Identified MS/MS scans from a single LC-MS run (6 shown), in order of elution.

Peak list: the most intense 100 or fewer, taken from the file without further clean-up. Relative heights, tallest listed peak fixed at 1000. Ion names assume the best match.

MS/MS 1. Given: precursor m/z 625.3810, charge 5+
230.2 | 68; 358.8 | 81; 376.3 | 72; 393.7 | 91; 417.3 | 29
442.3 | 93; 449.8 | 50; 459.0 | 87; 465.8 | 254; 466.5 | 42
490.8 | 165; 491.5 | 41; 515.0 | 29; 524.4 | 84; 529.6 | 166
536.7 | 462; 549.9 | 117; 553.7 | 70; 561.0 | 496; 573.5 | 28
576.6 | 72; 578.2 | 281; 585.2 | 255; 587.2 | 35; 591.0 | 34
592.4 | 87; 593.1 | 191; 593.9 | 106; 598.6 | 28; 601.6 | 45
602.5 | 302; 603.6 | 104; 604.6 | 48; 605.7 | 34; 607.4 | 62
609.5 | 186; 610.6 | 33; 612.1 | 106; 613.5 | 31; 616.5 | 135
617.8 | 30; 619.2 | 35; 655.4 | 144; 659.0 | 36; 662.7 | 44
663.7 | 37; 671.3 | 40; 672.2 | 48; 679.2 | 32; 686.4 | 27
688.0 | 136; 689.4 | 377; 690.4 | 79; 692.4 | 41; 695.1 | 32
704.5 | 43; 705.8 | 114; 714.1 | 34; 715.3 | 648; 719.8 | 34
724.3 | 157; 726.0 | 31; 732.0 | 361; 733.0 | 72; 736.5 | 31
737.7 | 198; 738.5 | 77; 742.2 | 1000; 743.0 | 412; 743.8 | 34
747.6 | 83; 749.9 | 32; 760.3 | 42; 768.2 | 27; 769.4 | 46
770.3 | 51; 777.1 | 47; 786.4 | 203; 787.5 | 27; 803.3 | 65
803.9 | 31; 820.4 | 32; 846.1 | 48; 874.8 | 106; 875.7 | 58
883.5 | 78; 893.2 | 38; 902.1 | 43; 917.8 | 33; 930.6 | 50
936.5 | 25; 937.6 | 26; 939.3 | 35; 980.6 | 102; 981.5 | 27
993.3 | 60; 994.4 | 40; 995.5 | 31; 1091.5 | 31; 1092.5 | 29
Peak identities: y1 +K[TMT6plex] at 376.3, y3 +SE at 592.4, y4 +P at 689.4, y5 +P at 786.4, y5++ at 393.7, y6 +P at 883.5, y6++ at 442.3, y7 +P at 980.6, y7++ at 490.8, y14+++ at 732.0, b2++ +[TMT6plex]-K[TMT6plex]E at 358.8, b4 +VD at 930.6, b4++ at 465.8, b6++ +SK[TMT6plex] at 688.0, b11+++ at 715.3, b12+++ +P at 747.6, y4 M+1 at 690.4, y7 M+1 at 981.5
Matches:
1. [TMT6plex]-K[TMT6plex]EVDSK[TMT6plex]PVSQK[TMT6plex]PPPPSEK[TMT6plex] (99%)
Mods: a TMT 6/10/11-plex tag on the N-terminus, a TMT 6/10/11-plex tag on K1, a TMT 6/10/11-plex tag on K6, a TMT 6/10/11-plex tag on K11 and a TMT 6/10/11-plex tag on K18; Share of listed intensity explained: 28%; Measured neutral mass: 3121.869 Da

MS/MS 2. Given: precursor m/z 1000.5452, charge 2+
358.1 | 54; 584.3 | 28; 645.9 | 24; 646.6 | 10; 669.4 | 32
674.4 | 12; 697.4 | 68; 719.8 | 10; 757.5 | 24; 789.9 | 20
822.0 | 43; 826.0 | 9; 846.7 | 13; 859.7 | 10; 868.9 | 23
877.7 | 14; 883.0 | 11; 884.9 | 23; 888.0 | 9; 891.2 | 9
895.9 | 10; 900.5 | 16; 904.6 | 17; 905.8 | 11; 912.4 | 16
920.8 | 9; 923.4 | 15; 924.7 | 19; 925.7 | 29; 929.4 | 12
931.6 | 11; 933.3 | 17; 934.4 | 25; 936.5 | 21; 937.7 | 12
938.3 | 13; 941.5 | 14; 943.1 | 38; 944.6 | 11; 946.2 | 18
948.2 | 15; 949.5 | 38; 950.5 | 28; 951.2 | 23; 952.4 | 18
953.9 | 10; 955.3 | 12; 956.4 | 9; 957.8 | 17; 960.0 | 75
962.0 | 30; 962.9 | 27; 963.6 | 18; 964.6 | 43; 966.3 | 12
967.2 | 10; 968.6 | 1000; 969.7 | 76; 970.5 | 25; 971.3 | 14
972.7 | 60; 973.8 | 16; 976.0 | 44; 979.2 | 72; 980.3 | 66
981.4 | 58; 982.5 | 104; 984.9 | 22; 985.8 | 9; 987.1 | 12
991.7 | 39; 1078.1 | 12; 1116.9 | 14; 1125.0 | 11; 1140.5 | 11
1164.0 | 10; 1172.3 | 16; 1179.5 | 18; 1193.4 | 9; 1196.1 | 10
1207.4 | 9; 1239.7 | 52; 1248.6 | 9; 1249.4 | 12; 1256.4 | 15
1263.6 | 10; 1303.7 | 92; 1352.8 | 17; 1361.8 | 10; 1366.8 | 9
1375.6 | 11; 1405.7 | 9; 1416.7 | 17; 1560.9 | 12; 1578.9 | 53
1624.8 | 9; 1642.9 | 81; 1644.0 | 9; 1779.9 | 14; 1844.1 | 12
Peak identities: y6 at 949.5, y9 +PEQ at 1303.7, y12 +PEL at 1642.9, y12++ at 822.0, b3 +[TMT6plex]-QPE at 584.3, b4 +L at 697.4, a4 at 669.4, precursor-H2O++ at 991.7, y6 M+1 at 950.5, y12 M+1 at 1644.0
Matches:
1. [TMT6plex]-QPELPEQQM[Oxidation]GQLK[TMT6plex] (90%)
Mods: a TMT 6/10/11-plex tag on the N-terminus, oxidation on M9 and a TMT 6/10/11-plex tag on K13; Share of listed intensity explained: 14%; Measured neutral mass: 1999.076 Da

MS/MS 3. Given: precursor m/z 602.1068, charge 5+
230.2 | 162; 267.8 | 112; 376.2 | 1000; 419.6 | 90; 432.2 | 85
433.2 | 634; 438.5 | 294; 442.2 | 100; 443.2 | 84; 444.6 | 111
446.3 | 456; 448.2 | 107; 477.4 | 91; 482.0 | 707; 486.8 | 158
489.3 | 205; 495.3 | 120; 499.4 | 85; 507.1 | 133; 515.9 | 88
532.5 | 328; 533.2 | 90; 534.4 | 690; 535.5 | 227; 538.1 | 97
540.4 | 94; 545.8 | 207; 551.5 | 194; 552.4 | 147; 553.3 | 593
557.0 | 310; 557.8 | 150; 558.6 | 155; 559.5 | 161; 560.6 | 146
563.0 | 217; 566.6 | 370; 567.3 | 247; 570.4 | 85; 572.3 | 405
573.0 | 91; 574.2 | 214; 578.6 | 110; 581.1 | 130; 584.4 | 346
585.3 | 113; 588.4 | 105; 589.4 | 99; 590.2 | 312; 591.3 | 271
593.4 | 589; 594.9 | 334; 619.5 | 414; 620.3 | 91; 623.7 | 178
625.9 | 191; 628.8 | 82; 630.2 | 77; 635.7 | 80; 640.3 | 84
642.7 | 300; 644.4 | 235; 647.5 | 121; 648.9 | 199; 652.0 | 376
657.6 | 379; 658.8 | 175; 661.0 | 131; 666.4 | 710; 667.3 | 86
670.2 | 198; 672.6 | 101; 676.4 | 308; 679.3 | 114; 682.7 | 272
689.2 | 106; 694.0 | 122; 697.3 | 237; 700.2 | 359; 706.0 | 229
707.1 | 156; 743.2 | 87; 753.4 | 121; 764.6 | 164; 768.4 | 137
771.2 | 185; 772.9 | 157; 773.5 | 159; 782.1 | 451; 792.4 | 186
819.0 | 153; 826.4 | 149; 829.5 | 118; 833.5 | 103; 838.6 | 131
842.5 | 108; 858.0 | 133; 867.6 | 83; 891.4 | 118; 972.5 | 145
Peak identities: y1 +K[TMT6plex] at 376.2, y2 +G at 433.2, y3 +T at 534.4, y4 +Y at 697.3, y5 +A at 768.4, y11++ at 666.4, b5 at 792.4, b6 +V at 891.4, b13++ at 753.4, b14++ +G at 782.1, b15++ +L at 838.6, y7 or y18++ at 972.5, y3 M+1 at 535.5
Matches:
1. [TMT6plex]-QAFTDVATGSLGQGLGAAC[Carbamidomethyl]GM[Oxidation]AYTGK[TMT6plex] (90%)
Mods: a TMT 6/10/11-plex tag on the N-terminus, carbamidomethylation on C19, oxidation on M21 and a TMT 6/10/11-plex tag on K26; Share of listed intensity explained: 22%; Measured neutral mass: 3005.498 Da

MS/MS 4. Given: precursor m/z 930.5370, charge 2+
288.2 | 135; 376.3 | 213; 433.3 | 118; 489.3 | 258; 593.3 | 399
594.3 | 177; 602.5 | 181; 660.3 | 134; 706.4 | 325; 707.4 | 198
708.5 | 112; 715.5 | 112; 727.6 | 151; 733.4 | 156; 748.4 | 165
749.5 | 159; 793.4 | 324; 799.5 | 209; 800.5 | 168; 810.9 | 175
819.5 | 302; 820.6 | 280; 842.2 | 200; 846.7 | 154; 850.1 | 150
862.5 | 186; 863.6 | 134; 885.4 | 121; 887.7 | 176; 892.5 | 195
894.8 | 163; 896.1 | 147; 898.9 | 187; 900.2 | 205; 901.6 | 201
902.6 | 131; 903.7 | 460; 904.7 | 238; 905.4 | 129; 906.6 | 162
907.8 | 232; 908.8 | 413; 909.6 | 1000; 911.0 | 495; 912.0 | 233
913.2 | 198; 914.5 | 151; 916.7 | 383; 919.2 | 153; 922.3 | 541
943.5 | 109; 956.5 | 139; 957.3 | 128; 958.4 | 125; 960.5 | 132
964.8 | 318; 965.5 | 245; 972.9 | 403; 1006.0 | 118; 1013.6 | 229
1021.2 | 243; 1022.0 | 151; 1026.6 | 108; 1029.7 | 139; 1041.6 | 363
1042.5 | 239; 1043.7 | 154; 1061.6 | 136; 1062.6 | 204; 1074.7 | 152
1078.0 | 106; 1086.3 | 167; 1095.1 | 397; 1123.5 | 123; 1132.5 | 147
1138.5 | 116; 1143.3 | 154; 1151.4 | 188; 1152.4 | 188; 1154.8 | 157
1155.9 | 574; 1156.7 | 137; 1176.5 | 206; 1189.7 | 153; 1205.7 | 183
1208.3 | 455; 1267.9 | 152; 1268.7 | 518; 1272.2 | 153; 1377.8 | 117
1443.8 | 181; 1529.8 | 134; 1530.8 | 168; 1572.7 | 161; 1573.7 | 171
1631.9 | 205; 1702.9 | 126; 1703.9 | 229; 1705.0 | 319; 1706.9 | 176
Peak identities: y1 +K[TMT6plex] at 376.3, y2 +G at 433.3, y3 +C[Carbamidomethyl] at 593.3, y4 +I at 706.4, y5 +L at 819.5, y7 +EI at 1061.6, y12 at 1529.8, b6 at 799.5, b8 +EI at 1041.6, b9 +L at 1154.8, b10 +I at 1267.9, y3 M+1 at 594.3, b8 M+1 at 1042.5
Matches:
1. [TMT6plex]-TSGPLNEILIC[Carbamidomethyl]GK[TMT6plex] (90%)
Mods: a TMT 6/10/11-plex tag on the N-terminus, carbamidomethylation on C11 and a TMT 6/10/11-plex tag on K13; Share of listed intensity explained: 13%; Measured neutral mass: 1859.059 Da

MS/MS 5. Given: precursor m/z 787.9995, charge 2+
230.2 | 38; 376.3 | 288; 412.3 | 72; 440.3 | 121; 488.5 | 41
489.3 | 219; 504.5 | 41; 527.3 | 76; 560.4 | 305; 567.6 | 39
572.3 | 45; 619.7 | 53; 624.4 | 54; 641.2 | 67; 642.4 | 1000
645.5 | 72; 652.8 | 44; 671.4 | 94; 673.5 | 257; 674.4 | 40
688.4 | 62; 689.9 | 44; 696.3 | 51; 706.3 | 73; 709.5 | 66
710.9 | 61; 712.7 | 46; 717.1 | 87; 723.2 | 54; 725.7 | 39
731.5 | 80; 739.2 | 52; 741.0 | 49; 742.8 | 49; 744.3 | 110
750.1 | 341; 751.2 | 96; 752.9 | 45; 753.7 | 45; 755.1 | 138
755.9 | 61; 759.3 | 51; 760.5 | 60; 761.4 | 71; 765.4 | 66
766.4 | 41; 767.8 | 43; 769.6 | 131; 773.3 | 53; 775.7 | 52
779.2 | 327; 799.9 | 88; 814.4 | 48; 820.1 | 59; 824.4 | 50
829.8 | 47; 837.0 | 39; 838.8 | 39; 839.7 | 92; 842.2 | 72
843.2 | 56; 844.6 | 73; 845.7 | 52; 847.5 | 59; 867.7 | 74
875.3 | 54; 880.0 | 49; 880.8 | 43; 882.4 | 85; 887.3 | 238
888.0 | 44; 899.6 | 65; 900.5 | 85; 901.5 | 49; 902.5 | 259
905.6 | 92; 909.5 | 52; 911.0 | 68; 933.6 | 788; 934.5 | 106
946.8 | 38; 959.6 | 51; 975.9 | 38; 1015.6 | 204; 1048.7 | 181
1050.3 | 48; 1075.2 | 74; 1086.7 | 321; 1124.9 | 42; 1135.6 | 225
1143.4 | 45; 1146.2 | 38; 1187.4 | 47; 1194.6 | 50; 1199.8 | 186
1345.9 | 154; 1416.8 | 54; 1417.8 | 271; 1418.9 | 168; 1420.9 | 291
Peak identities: y1 +K[TMT6plex] at 376.3, y2 +L at 489.3, y3 +A at 560.4, y4 +L at 673.5, y6 +FI at 933.6, y7 +D at 1048.7, y8 +S at 1135.6, b2 +[TMT6plex]-PL at 440.3, b3 +S at 527.3, b4 +D at 642.4, b6 +FI at 902.5, b7 +L at 1015.6, b8 +A at 1086.7, b9 +L at 1199.8, y5-NH3 at 769.6, b4-H2O at 624.4, a2 at 412.3, a5 at 761.4, precursor-H2O++ at 779.2, y4 M+1 at 674.4, y6 M+1 at 934.5
Matches:
1. [TMT6plex]-PLSDFILALK[TMT6plex] (99%)
Mods: a TMT 6/10/11-plex tag on the N-terminus and a TMT 6/10/11-plex tag on K10; Share of listed intensity explained: 48%; Measured neutral mass: 1573.984 Da

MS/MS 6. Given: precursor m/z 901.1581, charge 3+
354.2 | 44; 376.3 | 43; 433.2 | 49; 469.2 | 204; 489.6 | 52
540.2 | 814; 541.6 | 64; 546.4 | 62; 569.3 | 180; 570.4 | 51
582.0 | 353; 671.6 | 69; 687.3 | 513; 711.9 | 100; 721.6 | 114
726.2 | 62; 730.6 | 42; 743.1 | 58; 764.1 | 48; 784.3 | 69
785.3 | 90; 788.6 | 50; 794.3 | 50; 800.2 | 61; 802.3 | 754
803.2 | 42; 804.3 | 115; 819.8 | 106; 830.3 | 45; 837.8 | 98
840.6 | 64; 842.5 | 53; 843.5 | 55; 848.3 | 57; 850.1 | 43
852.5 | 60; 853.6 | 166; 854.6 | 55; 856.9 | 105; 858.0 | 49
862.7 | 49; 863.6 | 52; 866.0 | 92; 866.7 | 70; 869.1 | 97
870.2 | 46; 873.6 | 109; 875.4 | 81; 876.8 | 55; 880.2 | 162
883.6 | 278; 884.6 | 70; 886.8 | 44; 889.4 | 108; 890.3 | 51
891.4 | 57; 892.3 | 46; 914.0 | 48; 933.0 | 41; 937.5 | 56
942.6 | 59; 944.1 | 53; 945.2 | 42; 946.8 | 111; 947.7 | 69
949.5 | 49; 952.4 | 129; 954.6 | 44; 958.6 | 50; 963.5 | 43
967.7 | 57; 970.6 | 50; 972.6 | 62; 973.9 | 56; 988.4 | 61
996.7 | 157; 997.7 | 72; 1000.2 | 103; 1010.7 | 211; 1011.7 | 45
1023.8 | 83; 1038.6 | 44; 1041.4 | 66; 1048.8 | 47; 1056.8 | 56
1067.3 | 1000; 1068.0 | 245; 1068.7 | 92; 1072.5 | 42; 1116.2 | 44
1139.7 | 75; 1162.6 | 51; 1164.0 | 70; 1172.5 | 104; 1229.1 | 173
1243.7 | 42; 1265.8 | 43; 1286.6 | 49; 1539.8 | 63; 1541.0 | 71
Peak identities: y5 at 569.3, y8 +WQI at 996.7, y13 at 1539.8, b8 at 1162.6, b8++ at 582.0, b11++ +PTV at 730.6, b12++ +M[Oxidation] at 804.3, b13++ +V at 853.6, b14++ +W at 946.8, b15++ +Q at 1010.7, b16++ +I at 1067.3, b19++ +PLL at 1229.1, b11-H2O++ at 721.6, b18++ or y20++ at 1172.5, y5 M+1 at 570.4, y8 M+1 at 997.7, y13 M+1 at 1541.0
Matches:
1. [TMT6plex]-QPHQEELAPTVM[Oxidation]VWQIPLLNI (99%)
Mods: a TMT 6/10/11-plex tag on the N-terminus and oxidation on M12; Share of listed intensity explained: 28%; Measured neutral mass: 2700.452 Da

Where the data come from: Taxonomy: Homo sapiens. Sample conditions: fraction: 17. Protein digestion was performed with trypsin. Fragmentation: CID; instrument: Orbitrap Fusion Lumos. Expect fragment mass errors of up to 0.5 m/z.